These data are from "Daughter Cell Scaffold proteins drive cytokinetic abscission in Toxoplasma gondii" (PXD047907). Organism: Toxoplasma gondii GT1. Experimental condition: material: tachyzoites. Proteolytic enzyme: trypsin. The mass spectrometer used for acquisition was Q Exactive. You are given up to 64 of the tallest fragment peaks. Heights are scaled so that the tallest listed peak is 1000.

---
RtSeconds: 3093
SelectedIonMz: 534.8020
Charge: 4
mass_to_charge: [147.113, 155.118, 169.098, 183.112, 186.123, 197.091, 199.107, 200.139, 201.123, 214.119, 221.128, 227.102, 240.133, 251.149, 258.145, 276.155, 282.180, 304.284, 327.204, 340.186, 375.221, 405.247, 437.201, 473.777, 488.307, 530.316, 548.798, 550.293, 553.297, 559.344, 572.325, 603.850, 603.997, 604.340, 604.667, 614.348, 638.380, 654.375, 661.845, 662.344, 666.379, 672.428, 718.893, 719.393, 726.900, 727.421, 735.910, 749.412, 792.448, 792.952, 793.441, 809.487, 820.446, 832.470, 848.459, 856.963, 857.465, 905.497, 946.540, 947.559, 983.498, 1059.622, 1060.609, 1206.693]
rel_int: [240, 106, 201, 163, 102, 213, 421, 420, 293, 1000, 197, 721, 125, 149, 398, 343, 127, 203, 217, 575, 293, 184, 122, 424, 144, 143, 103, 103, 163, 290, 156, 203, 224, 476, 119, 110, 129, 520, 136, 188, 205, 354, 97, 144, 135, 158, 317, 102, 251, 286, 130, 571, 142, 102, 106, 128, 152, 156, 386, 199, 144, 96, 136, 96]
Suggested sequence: VNLPELYTFLHHLAIVEK
ID confidence: confident, 99%
Elemental formula: C102H158N24O26 | Calculated monoisotopic mass: 2135.1779 Da | Precursor error: +0.5 ppm | Explained intensity: 69% | Cleavages seen: 16 of 17 | Source protein: Putative 5'-3' exoribonuclease (TGGT1_305780, S7UGZ8) | Observed mass: 2135.179 Da | Order taken from the database: V1-N2
Annotation: 214.119 is b2; 227.102 is internal-PE; 340.186 is internal-LPE; 809.487 is y7; 654.375 is y11(2+); 473.777 is y8(2+); 199.107 is internal-PE-CO; 258.145 is y2-H2O; 946.540 is y8; 672.428 is y6; 276.155 is y2; 735.910 is y12(2+); 375.221 is y3; 559.344 is y5; 792.952 is y13(2+) 13C; 792.448 is y13(2+); 147.113 is y1; 603.997 is y15(3+); 327.204 is b3; 197.091 is b2-NH3; 666.379 is b6; 603.850 is y10(2+); 405.247 is y7(2+); 553.297 is b5; 905.497 is y15(2+); 857.465 is y14(2+) 13C; 251.149 is internal-LH; 488.307 is y4; 530.316 is y9(2+); 726.900 is y12-H2O(2+); 856.963 is y14(2+); 848.459 is y14-NH3(2+); 550.293 is b14(3+); 186.123 is a2; 1059.622 is y9; 1206.693 is y10